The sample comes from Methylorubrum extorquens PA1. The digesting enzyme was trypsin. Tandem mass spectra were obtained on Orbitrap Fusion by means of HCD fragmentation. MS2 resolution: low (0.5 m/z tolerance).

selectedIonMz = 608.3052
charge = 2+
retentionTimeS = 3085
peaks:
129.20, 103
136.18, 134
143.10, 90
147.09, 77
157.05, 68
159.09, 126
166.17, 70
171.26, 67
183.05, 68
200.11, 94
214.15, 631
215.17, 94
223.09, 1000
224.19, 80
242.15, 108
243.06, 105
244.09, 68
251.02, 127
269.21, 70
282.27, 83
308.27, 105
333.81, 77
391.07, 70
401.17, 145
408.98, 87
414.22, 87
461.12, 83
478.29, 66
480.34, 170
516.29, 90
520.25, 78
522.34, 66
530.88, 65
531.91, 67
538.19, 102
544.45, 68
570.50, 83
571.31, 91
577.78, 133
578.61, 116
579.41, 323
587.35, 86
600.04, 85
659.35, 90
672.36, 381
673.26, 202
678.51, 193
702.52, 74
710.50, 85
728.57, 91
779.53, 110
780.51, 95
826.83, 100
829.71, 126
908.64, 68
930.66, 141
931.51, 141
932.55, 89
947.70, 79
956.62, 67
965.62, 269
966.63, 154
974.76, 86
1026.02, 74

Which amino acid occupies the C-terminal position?
Arginine (R).

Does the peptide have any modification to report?
No, none.

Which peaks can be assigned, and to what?
y4	480.34
y5	579.41
y6	678.51
y7	779.53
y8	908.64
y9	965.62
b3	308.27
b5	538.19
y2-18	214.15
y9-18	947.70
b5-18	520.25
a2	223.09
a9	956.62
imm Y	136.18
y9 13C	966.63

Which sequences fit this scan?
SYGETVVTFGR
P(correct): 99%

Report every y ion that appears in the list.
y4, y5, y6, y7, y8 and y9.

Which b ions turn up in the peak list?
b3 and b5.